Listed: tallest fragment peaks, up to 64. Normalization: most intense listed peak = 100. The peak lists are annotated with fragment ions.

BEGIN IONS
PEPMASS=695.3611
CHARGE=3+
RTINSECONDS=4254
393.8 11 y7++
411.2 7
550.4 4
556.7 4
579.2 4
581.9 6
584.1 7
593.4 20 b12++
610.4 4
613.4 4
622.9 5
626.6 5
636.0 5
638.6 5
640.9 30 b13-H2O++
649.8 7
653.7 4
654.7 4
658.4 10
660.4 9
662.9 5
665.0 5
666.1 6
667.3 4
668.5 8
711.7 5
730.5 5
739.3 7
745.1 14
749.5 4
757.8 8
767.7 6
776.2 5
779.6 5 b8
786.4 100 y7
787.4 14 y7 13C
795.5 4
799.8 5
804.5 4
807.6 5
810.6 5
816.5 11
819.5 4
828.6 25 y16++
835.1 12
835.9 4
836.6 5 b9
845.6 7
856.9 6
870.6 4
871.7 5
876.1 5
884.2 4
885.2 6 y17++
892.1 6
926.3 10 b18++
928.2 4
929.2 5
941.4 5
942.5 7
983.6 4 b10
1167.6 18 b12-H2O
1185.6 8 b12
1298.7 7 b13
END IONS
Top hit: [+27.9949]-SLSLGGHVGFDSLPDQLVSK
P(correct): 35%
Could also be: SLS[+27.9949]LGGHVGFDSLPDQLVSK, 35%; S[+27.9949]LSLGGHVGFDSLPDQLVSK, 15%
The doubt is over which residue is modified.
Precursor neutral mass: 2083.061 Da

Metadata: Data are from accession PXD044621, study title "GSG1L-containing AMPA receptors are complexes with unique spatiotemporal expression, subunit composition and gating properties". Sample source (organism): Rattus norvegicus. Experimental condition: material: brain membranes; extract: affinity purified protein complexes, in-gel tryptic digest. Digestion was done with trypsin. Recorded on LTQ Orbitrap Elite. Expect fragment mass errors of up to 0.5 m/z.